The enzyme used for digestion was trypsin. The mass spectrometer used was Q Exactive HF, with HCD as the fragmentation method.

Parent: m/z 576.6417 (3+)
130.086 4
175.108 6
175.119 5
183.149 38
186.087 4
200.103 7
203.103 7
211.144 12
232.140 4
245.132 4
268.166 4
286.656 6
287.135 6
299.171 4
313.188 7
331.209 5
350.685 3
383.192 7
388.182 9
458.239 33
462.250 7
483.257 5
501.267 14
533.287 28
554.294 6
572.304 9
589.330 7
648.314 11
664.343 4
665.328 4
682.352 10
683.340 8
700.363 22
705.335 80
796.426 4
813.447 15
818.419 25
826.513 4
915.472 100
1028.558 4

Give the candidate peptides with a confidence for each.
TTGQIAQIPIGDAMVGR
Confidence: 99%
Next best: none

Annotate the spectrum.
{"175.108": "a2", "175.119": "y1", "183.149": "IP-CO internal", "186.087": "GQ internal", "200.103": "AQ internal", "203.103": "b2", "211.144": "IP internal", "232.140": "y2", "268.166": "PIG internal", "287.135": "TGQ internal", "299.171": "GQI internal", "313.188": "QIA internal", "331.209": "y3", "383.192": "PIGD internal", "388.182": "b4", "458.239": "y9^2", "462.250": "y4", "483.257": "b5-H2O", "501.267": "b5", "533.287": "y5", "554.294": "b6-H2O", "572.304": "b6", "648.314": "y6", "682.352": "b7-H2O", "683.340": "b7-NH3", "700.363": "b7", "705.335": "y7", "796.426": "b8-NH3", "813.447": "b8", "818.419": "y8", "915.472": "y9", "1028.558": "y10"}